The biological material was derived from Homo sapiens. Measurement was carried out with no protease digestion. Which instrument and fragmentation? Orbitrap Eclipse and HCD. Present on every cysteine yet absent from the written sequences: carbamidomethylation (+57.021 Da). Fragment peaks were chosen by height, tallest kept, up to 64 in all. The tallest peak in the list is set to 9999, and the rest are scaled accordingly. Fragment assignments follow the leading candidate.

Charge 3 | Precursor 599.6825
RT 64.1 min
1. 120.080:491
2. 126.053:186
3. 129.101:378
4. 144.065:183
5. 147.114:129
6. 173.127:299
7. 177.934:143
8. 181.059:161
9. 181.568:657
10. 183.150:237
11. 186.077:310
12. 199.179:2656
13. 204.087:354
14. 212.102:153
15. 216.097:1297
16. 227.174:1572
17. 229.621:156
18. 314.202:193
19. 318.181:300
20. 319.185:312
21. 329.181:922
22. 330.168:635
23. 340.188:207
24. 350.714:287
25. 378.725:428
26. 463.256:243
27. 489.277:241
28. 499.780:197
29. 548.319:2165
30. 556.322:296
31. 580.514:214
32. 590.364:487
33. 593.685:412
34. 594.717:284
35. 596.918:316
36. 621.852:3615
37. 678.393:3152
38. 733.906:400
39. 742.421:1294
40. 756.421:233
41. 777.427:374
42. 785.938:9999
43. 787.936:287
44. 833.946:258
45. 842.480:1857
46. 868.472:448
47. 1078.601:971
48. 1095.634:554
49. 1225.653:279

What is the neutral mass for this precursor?
By the relation M = (m/z − 1.00728) × 3, M is 1796.026 Da.

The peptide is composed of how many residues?
A total of 15 residues.

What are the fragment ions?
F immonium: 120.080
a2: 199.179
int SQ: 216.097
b2: 227.174
b3: 314.202
int LSQ: 329.181
int LES: 330.168
int PLE: 340.188
y6 2+: 378.725
y9 2+: 548.319
y4: 556.322
p-H2O 3+: 593.685
y10 2+: 621.852
y11 2+: 678.393
y12-NH3 2+: 733.906
y12 2+: 742.421
y13-NH3 2+: 777.427
y13 2+: 785.938
y14 2+: 842.480
y7-NH3: 868.472
y9-NH3: 1078.601
y9: 1095.634
y10-NH3: 1225.653

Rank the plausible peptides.
ILSQLFPLESIRQPR
ID confidence: 99%

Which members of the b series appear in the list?
b2 and b3.

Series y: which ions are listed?
y4, y6, y9, y10, y11, y12, y13 and y14.

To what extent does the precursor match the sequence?
The error is -2.9 ppm relative to the theoretical m/z of 599.6842.

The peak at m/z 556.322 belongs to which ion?
For m/z 556.322, the assignment is y4: the last 4 residues (RQPR), charge 1+.